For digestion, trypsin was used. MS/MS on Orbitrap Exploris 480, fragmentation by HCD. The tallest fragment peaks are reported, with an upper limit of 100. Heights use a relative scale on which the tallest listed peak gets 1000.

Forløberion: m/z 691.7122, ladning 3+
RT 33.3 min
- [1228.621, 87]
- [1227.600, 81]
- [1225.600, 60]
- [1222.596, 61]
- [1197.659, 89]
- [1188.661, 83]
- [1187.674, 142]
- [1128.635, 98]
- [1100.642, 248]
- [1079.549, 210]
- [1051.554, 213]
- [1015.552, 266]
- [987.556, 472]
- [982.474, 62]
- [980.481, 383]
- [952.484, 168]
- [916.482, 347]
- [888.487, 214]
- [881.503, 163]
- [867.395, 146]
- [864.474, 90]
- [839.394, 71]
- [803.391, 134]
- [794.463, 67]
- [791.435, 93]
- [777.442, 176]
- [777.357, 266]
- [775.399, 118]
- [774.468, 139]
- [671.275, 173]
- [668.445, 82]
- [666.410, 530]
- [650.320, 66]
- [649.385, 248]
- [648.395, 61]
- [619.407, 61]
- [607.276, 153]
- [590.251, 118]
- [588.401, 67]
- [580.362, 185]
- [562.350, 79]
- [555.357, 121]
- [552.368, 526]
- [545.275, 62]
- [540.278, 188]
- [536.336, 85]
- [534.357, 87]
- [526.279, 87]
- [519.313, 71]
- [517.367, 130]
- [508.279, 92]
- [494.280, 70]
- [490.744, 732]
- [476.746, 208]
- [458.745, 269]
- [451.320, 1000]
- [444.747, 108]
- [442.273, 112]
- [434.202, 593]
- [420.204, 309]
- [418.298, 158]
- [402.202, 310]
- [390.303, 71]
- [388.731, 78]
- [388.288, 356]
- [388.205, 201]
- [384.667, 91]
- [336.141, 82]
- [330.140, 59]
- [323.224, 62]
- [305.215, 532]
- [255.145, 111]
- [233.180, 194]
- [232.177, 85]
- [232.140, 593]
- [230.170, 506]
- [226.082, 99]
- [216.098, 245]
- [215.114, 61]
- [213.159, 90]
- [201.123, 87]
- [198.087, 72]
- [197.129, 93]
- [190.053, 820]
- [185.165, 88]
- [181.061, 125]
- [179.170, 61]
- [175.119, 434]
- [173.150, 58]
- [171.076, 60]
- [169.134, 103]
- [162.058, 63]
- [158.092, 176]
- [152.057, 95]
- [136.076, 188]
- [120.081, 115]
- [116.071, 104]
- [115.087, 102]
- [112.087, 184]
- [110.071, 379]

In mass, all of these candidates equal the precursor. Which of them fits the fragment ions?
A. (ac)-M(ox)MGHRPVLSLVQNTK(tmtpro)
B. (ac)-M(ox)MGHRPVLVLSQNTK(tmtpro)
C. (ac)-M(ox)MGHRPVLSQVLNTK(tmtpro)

B, sequence (ac)-M(ox)MGHRPVLVLSQNTK(tmtpro). Matched b and y ions per candidate: 12 for A, 15 for B and 11 for C.

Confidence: 95%
What each peak is: y1 at 451.320, y2 at 552.368, y3 at 666.410, y4 at 794.463, y5 at 881.503, b1 at 190.053, b5 at 671.275, b5++ at 336.141, b6++ at 384.667, b7 at 867.395, b7++ at 434.202, b8 at 980.481, b8++ at 490.744, b9 at 1079.549, b9++ at 540.278, y2-H2O at 534.357, y3-H2O at 648.395, y3-NH3 at 649.385, y4-NH3 at 777.442, y4-H2O++ at 388.731, y5-NH3 at 864.474, b5-CH4SO at 607.276, b8-CH4SO at 916.482, b9-CH4SO at 1015.552, b10-CH4SO at 1128.635, b14-NH3++ at 803.391, a1 at 162.058, a8 at 952.484, a9 at 1051.554, int SQN at 330.140, imm. H at 110.071, imm. R-NH3 at 112.087, whole tag at 305.215